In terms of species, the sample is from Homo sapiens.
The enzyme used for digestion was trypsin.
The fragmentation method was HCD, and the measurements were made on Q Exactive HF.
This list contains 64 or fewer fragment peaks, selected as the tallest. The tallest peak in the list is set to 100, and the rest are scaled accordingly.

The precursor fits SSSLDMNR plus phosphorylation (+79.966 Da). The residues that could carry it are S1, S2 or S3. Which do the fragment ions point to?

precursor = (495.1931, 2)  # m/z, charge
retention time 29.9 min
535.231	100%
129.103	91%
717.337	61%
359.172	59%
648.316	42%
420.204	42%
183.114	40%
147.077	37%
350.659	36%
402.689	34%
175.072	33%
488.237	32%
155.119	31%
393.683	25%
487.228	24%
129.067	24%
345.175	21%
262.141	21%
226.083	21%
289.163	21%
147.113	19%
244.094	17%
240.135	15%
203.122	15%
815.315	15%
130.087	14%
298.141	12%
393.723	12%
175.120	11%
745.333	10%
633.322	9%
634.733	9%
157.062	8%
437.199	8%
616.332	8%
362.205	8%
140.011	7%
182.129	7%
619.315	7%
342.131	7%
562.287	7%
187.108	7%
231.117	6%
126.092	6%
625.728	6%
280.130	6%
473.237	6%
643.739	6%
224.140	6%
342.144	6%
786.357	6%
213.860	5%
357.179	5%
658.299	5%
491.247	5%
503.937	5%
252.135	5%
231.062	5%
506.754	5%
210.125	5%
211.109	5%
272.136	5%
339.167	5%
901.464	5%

Judged by b_2 at 175.072 and y_6 at 815.315, the fit is to S3 and not to S2. A fit to b_2 at 175.072 and y_6 at 815.315 is obtained with S3 and not with S1. Modification site S3, peptide SSS[+79.9663]LDMNR.

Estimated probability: 0.99
Interpreted peaks:
a_2	147.077
b_2-H2O	157.062
b_2	175.072
y_1	175.120
b_3-H3PO4	244.094
y_2-NH3	272.136
y_2	289.163
b_4-H3PO4	357.179
y_6-H3PO4²⁺	359.172
y_7-H3PO4²⁺	402.689
y_3	420.204
y_4	535.231
y_5	648.316
y_6-H3PO4	717.337
y_6	815.315